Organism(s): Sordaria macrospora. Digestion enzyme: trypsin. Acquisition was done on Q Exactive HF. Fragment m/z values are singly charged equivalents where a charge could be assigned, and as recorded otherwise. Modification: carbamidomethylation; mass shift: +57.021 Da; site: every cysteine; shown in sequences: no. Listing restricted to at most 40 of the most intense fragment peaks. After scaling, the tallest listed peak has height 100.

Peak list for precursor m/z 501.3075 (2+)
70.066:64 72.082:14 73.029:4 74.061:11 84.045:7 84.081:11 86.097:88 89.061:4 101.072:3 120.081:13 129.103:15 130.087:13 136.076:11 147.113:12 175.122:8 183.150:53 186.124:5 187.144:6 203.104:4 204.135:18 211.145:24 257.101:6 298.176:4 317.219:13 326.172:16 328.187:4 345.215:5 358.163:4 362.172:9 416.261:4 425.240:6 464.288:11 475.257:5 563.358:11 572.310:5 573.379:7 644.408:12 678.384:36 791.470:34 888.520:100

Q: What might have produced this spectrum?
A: LPLDVFLGK 0.99

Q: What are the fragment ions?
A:
70.066: imm(P)
72.082: imm(V)
84.081: imm(K-NH3)
86.097: imm(L/I)
120.081: imm(F)
129.103: y1-H2O
130.087: y1-NH3
147.113: y1
183.150: a2
186.124: y2-H2O
204.135: y2
211.145: b2
317.219: y3
326.172: internal PLD
328.187: internal LDV
362.172: internal DVF
425.240: internal PLDV
464.288: y4
475.257: internal LDVF
563.358: y5
572.310: internal PLDVF
678.384: y6
791.470: y7
888.520: y8

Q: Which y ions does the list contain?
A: y1, y2, y3, y4, y5, y6, y7 and y8.

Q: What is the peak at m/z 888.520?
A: Ion: y8. m/z: 888.520. Corresponds to the last 8 residues (PLDVFLGK), charge 1+.

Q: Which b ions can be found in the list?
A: b2.

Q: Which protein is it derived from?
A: RNA helicase (SMACR_07645, A0A8S8ZWU4), residues 1165 to 1173.